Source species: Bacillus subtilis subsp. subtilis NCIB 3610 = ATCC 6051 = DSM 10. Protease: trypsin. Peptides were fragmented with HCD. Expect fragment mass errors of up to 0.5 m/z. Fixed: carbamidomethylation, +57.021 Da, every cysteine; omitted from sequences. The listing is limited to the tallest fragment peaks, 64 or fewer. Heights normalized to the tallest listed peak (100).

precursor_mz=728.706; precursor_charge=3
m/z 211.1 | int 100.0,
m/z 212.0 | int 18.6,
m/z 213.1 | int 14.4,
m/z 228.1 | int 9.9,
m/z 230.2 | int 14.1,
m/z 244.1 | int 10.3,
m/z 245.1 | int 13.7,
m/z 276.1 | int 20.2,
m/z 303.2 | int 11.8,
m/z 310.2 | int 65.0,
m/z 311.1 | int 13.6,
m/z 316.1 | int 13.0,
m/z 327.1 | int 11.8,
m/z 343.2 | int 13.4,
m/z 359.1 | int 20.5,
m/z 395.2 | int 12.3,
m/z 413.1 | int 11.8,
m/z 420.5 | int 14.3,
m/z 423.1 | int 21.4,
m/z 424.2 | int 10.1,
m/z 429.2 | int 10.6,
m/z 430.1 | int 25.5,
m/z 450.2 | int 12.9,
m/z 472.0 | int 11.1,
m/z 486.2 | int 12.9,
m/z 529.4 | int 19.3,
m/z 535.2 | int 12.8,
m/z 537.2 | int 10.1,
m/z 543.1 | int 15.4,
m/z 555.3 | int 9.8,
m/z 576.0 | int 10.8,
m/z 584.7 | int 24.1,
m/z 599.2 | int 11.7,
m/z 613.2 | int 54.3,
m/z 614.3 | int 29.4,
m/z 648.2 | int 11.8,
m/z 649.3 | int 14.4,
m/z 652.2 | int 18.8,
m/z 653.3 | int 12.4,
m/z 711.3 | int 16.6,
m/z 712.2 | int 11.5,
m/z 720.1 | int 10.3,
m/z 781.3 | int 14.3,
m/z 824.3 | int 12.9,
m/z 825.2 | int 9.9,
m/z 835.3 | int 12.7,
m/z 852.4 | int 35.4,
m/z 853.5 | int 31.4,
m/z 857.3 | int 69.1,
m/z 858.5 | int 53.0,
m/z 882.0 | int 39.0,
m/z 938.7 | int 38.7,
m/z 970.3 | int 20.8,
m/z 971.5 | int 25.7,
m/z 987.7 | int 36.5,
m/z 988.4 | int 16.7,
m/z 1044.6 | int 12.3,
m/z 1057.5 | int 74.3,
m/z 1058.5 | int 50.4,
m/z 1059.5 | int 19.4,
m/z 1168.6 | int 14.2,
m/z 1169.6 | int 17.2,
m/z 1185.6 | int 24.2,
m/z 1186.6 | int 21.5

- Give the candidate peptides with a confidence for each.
  PLVLNDEAFQSIEDYFKR, 0.99

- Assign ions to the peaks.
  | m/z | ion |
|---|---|
| 211.1 | b2+ |
| 303.2 | y2+ |
| 310.2 | b3+ |
| 423.1 | b4+ |
| 429.2 | y6++ |
| 450.2 | y3+ |
| 529.4 | y8++ |
| 537.2 | b5+ |
| 555.3 | b10-H2O++ |
| 613.2 | y4+ |
| 652.2 | b6+ |
| 711.3 | y5-NH3+ |
| 781.3 | b7+ |
| 824.3 | y13++ or a8+ |
| 835.3 | b8-NH3+ |
| 852.4 | b8+ |
| 857.3 | y6+ |
| 970.3 | y7+ |
| 987.7 | y16++ |
| 1057.5 | y8+ |
| 1058.5 | y8+ iso1 |
| 1185.6 | y9+ |
| 1186.6 | y9+ iso1 |